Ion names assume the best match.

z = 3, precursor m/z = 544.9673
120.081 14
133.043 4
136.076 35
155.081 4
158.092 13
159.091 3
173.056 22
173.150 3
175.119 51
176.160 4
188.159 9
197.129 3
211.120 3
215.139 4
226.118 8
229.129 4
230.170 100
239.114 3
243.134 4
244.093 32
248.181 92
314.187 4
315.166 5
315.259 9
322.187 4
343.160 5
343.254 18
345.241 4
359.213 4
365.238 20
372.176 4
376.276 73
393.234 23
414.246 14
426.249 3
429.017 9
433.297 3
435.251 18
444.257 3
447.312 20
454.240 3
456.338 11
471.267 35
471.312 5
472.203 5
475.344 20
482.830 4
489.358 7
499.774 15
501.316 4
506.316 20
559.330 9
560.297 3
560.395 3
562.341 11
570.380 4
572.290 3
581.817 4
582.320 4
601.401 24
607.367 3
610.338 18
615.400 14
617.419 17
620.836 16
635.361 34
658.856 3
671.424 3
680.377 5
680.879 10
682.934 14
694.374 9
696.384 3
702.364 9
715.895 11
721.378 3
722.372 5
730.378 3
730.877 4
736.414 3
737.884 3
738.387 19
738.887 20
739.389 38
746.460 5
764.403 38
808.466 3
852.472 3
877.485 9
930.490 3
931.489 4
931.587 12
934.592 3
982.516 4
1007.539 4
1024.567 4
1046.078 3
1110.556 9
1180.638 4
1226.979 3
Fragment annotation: y1 +R = 175.119; y4 +PAA = 414.246; y5 +G = 471.267; y6 2+ +R = 314.187; y8 2+ +LE = 435.251; y9 2+ +E = 499.774; y11 2+ +IE = 620.836; b1 +(tmt)-Y = 393.234; b2 +I = 506.316; b3 +E = 635.361; b4 +E = 764.403; b5 +L = 877.485; b7 2+ +ER = 581.817; b9 2+ +GP = 658.856; b10 2+ +A = 694.374; y1-NH3 = 158.092; y2-NH3 = 229.129; y5-NH3 = 454.240; y7-NH3 = 739.389; y8-NH3 = 852.472; y8-H2O 2+ = 426.249; y10-NH3 = 1110.556; b11-NH3 2+ = 721.378; a1 = 365.238; a3 = 607.367; int. GPA = 226.118; int. IEE = 372.176; imm Y = 136.076; whole tag = 230.170; b7 2+ isotope = 582.320
Best candidate: (tmt)-YIEELERGPAAR [99%]
Mods: a TMT 6/10/11-plex tag on the N-terminus | Molecular formula: C69[13C]4H118N19[15N]O22 | Calculated monoisotopic mass: 1631.8834 Da | Mass error: -2.0 ppm | Source protein: KN motif and ankyrin repeat domain-containing protein 3 (KANK3, Q6NY19) | Protein positions: 51-62 | Residues the ladder does not order: none

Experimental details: Species sampled: Homo sapiens. Recorded for this sample: material: lung tissue; clinical group: never-smoker lung adenocarcinoma without EGFR or ALK alteration; extract: tryptic peptides, high-pH reversed-phase fraction, global proteome; fraction: 3. Digestion protease: trypsin. Instrument: Q Exactive (fragmentation by HCD).